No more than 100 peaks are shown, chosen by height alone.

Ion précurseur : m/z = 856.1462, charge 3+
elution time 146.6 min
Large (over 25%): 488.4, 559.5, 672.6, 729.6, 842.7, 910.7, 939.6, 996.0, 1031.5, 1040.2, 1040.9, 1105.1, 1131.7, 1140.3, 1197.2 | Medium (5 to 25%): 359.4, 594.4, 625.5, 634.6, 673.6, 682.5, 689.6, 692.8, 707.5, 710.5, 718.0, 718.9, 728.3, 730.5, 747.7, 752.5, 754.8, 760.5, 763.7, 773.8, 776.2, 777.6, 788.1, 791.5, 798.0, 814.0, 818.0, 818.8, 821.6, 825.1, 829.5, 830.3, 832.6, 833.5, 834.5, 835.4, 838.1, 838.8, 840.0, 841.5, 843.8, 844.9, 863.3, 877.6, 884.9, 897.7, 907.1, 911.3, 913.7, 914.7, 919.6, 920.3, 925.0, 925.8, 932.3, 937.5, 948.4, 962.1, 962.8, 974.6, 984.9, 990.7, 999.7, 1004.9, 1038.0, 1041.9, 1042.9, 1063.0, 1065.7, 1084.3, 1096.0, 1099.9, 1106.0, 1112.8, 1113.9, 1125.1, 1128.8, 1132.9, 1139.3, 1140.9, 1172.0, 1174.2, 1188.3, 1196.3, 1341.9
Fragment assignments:
| m/z | ion |
|---|---|
| 359.4 | y3 |
| 488.4 | y4 |
| 559.5 | y5 |
| 672.6 | y6 |
| 729.6 | y7 |
| 842.7 | y8 |
| 913.7 | y9 |
| 1112.8 | y11 |
| 897.7 | y18²⁺ |
| 1131.7 | b11 |
| 1341.9 | b13 |
| 763.7 | b15²⁺ |
| 863.3 | b17²⁺ |
| 919.6 | b18²⁺ |
| 948.4 | b19²⁺ |
| 1004.9 | b20²⁺ |
| 1040.2 | b21²⁺ |
| 1140.3 | b23²⁺ |
| 910.7 | b18-H2O²⁺ |
| 996.0 | b20-H2O²⁺ |
| 1031.5 | b21-H2O²⁺ |
| 673.6 | y6 M+1 |
| 730.5 | y7 M+1 |
| 843.8 | y8 M+1 |
| 914.7 | y9 M+1 |
| 1113.9 | y11 M+1 |
Peptide matches:
  ADLPTKFEAGTPLIAQAIGLAEAIR - 0.99
Precursor mass error: +0.1 ppm; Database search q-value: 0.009; Protein match: Probable cysteine desulfurase (csd, P63518); Cleavage: one end was not made by the enzyme

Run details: The sample comes from Staphylococcus aureus subsp. aureus str. Newman. Recorded for this sample: strain: Newman; material: cells; medium: chemically defined medium without methionine; treatment: methionine addition after methionine deprivation; dose: 10 mM methionine; time: 60 min after methionine addition; method: Orbitrap Elite, label-free. Proteins were digested with trypsin. Fragmentation by CID. Expect fragment mass errors of up to 0.5 m/z.